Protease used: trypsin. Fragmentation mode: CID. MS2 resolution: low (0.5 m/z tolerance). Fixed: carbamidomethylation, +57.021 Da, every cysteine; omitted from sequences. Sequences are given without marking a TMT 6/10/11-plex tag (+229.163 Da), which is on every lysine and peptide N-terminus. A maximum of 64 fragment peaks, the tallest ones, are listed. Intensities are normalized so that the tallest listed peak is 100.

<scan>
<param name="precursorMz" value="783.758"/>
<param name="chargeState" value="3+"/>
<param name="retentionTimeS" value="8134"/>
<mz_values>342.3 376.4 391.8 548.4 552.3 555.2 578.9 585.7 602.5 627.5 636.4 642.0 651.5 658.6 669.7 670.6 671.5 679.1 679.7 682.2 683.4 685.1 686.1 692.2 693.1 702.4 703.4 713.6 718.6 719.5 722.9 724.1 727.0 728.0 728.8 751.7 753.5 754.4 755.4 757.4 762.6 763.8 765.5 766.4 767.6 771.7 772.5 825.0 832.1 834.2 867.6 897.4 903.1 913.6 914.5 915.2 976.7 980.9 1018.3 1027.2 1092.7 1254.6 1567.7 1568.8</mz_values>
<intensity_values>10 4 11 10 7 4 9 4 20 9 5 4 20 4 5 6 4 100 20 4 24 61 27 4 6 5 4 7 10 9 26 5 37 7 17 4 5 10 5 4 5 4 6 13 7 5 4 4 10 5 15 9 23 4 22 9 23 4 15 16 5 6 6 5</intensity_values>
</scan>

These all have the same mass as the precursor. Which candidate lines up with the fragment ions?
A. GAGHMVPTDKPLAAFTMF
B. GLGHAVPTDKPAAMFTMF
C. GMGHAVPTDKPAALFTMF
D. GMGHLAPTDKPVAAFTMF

Answer: A

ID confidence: 99%
Assignments:
| m/z | ion |
|---|---|
| 342.3 | b5²⁺ |
| 391.8 | b6²⁺ |
| 548.4 | b9²⁺ |
| 552.3 | b4 |
| 578.9 | b13³⁺ |
| 602.5 | b14³⁺ |
| 651.5 | b15³⁺ |
| 679.1 | b16-H2O³⁺ |
| 683.4 | b5 |
| 685.1 | b16³⁺ or y10²⁺ |
| 727.0 | b10²⁺ |
| 728.8 | b17³⁺ |
| 754.4 | a6 |
| 766.4 | b11-H2O²⁺ |
| 825.0 | y13-H2O²⁺ |
| 832.1 | b12²⁺ |
| 834.2 | y13²⁺ |
| 867.6 | b13²⁺ |
| 897.4 | y8 |
| 903.1 | b14²⁺ |
| 976.7 | b15²⁺ |
| 1018.3 | b16-H2O²⁺ |
| 1027.2 | b16²⁺ |
| 1092.7 | b17²⁺ |
| 1254.6 | y9 |
| 1567.7 | y12 |
| 1568.8 | y12 isotope |